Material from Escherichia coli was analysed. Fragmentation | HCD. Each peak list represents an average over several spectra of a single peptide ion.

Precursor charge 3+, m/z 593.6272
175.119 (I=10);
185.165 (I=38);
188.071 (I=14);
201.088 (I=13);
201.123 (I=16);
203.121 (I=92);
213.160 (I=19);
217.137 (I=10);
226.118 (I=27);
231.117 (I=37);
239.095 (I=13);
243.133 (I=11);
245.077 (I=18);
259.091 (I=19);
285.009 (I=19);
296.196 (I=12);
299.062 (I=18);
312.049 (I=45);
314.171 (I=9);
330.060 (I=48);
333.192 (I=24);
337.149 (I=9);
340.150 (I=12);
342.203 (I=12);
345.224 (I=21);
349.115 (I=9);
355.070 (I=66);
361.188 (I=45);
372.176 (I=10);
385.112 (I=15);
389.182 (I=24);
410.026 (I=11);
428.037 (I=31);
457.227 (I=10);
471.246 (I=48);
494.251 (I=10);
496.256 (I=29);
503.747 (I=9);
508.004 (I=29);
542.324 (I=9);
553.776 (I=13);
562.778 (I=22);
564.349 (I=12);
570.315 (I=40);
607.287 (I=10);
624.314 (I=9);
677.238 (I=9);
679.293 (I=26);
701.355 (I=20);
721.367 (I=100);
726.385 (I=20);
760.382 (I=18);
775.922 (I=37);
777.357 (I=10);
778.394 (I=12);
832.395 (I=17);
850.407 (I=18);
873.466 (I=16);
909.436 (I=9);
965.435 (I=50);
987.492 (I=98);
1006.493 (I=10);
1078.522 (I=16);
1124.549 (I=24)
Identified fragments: 333.19: y2; 496.26: y3; 624.31: y4; 721.37: y5; 361.19: y5^2; 850.41: y6; 965.44: y7; 1078.52: y8; 213.16: b2; 342.20: b3; 471.25: b4; 570.32: b5; 701.36: b6; 607.29: y4-NH3; 832.40: y6-H2O; 185.17: a2; 542.32: a5; 372.18: int IEE; 389.18: int PQY
Match: VIEEVMLDEPQYWK, 0.99
Formula: C82H123N17O25S
Calculated mass: 1777.8597 Da
Protein match: D-tagatose-1,6-bisphosphate aldolase subunit GatZ (gatZ, P0C8J8)
Protein positions: 314-327
Species: Escherichia coli